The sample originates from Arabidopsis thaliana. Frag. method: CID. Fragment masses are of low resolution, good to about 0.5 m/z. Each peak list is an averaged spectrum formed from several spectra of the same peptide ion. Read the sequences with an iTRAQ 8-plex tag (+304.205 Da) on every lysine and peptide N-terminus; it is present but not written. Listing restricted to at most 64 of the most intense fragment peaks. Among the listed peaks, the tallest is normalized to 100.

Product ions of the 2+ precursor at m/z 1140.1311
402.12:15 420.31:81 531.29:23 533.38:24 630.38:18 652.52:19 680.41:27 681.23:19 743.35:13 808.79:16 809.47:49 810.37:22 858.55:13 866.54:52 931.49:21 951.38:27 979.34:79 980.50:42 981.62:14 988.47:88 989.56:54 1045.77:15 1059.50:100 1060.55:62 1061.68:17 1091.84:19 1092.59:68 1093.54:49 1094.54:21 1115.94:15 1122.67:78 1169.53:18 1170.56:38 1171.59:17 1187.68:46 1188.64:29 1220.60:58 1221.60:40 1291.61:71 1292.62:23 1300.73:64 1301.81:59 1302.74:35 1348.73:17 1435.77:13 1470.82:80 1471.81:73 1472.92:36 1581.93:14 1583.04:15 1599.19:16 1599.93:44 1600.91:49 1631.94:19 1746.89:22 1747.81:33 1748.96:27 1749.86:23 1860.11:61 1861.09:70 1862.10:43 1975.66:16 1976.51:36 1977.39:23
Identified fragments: [(402.12, "y3 +NLR"), (531.29, "y4 +E"), (630.38, "y5 +V"), (743.35, "y6 +I"), (931.49, "y8 +ST"), (988.47, "y9 +G"), (1059.50, "y10 +A"), (1187.68, "y11 +Q"), (1300.73, "y12 +L"), (1470.82, "y14 +GI"), (1599.93, "y15 +E"), (1746.89, "y16 +F"), (1860.11, "y17 +L"), (420.31, "b1 +D"), (533.38, "b2 +L"), (680.41, "b3 +F"), (809.47, "b4 +E"), (866.54, "b5 +G"), (979.34, "b6 +I"), (1092.59, "b7 +L"), (1220.60, "b8 +Q"), (1291.61, "b9 +A"), (1348.73, "b10 +G"), (1435.77, "b11 +S"), (1169.53, "y11-H2O"), (1581.93, "y15-H2O"), (1631.94, "b13-H2O"), (652.52, "a3"), (951.38, "a6"), (810.37, "b4+i"), (980.50, "b6+i"), (989.56, "y9+i"), (1060.55, "y10+i"), (1093.54, "b7+i"), (1188.64, "y11+i"), (1221.60, "b8+i"), (1292.62, "b9+i"), (1301.81, "y12+i"), (1471.81, "y14+i"), (1600.91, "y15+i"), (1861.09, "y17+i")]
Candidate: DLFEGILQAGSTIVENLR
Confidence: very high, 99%
PTMs: only the fixed ones | Theoretical neutral mass: 2278.2476 Da | Cleavages seen: 15 of 17 | Protein's organism: Arabidopsis thaliana | Order taken from the database: N16-R18